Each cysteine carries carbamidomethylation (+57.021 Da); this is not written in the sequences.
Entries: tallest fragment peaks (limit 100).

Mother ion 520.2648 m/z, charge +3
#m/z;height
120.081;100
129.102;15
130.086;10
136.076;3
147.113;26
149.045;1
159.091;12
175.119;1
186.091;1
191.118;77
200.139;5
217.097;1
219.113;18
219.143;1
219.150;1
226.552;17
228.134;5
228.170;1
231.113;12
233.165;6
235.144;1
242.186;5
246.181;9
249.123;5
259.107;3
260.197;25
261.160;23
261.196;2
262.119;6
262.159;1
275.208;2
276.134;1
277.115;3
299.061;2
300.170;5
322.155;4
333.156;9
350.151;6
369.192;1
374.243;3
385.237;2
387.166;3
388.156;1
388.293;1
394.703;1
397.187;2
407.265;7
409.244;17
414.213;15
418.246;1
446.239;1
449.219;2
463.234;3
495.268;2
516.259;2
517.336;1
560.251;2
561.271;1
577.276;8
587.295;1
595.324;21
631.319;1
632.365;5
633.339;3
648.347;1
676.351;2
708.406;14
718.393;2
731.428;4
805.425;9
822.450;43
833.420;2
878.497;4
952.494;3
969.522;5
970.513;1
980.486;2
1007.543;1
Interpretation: EFQFEFVDELKK
Conf.: confident
PTMs: none | Calculated mass: 1557.7715 Da | Explained intensity: 30% | Bond coverage: 9 of 11 | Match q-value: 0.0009 | Precursor neutral mass: 1557.773 Da | Residues the ladder does not order: E1-F2, Q3-F4
Peak assignments: 120.081 F immonium; 129.102 y1-H2O; 130.086 y1-NH3; 147.113 y1; 249.123 a2; 259.107 b2-H2O; 275.208 y2; 277.115 b2; 387.166 b3-H2O; 388.156 b3-NH3; 388.293 y3; 495.268 y8-H2O++; 517.336 y4; 632.365 y5; 731.428 y6; 878.497 y7; 1007.543 y8

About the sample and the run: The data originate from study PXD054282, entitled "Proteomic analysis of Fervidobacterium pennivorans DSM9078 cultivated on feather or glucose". Species of origin: Fervidobacterium pennivorans DSM 9078. The protein sample was treated with trypsin for digestion. The measurements were made on Orbitrap Exploris 480.